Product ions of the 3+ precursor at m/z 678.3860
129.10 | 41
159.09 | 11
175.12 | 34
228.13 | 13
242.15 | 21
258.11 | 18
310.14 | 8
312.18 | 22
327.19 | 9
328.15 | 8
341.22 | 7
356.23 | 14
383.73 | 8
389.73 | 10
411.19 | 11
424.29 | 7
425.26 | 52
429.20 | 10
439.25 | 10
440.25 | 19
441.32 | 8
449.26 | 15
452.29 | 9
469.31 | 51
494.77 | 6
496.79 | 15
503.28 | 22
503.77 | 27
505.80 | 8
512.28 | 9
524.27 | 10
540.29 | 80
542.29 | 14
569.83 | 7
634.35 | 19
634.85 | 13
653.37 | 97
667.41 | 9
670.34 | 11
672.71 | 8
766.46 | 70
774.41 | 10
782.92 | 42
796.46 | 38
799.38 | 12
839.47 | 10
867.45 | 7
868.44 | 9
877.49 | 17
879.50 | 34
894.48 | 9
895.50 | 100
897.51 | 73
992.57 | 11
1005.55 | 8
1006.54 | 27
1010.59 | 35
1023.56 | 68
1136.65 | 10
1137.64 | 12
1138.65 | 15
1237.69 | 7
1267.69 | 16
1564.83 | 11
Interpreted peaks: 175.12 = y1, 312.18 = y2, 425.26 = y3, 540.29 = y4, 653.37 = y5, 327.19 = y5^2+, 766.46 = y6, 383.73 = y6^2+, 895.50 = y7, 1023.56 = y8, 512.28 = y8^2+, 1136.65 = y9, 1237.69 = y10, 1564.83 = y13, 782.92 = y13^2+, 839.47 = y14^2+, 356.23 = b3, 469.31 = b4, 667.41 = b6, 796.46 = b7, 897.51 = b8, 449.26 = b8^2+, 1010.59 = b9, 505.80 = b9^2+, 1138.65 = b10, 569.83 = b10^2+, 1267.69 = b11, 634.35 = b11^2+, 877.49 = y7-H2O, 439.25 = y7-H2O^2+, 1005.55 = y8-H2O, 1006.54 = y8-NH3, 503.28 = y8-H2O^2+, 503.77 = y8-NH3^2+, 774.41 = y13-NH3^2+, 894.48 = y15-H2O^2+, 452.29 = b4-NH3, 389.73 = b7-H2O^2+, 879.50 = b8-H2O, 440.25 = b8-H2O^2+, 992.57 = b9-H2O, 496.79 = b9-H2O^2+, 441.32 = a4, 672.71 = parent-NH3^3+, 228.13 = int VQ, 242.15 = int QL, 258.11 = int QE, 310.14 = int PTE-H2O, 328.15 = int PTE, 341.22 = int VQL, 429.20 = int PTET, 542.29 = int PTETL
Rank 1: KVQLPTETLQELLDLHR
Confidence: almost certain, 99%
Next best: n/a
PTMs: none; Monoisotopic mass: 2032.1317 Da; Mass error: +2.2 ppm; Matched intensity: 89%; Backbone bonds with an ion: 13 of 16; Observed mass: 2032.136 Da; Order not fixed by the main ion series: K1-Q3, P5-T6

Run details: The sample was obtained from Homo sapiens. Precursors were fragmented using HCD.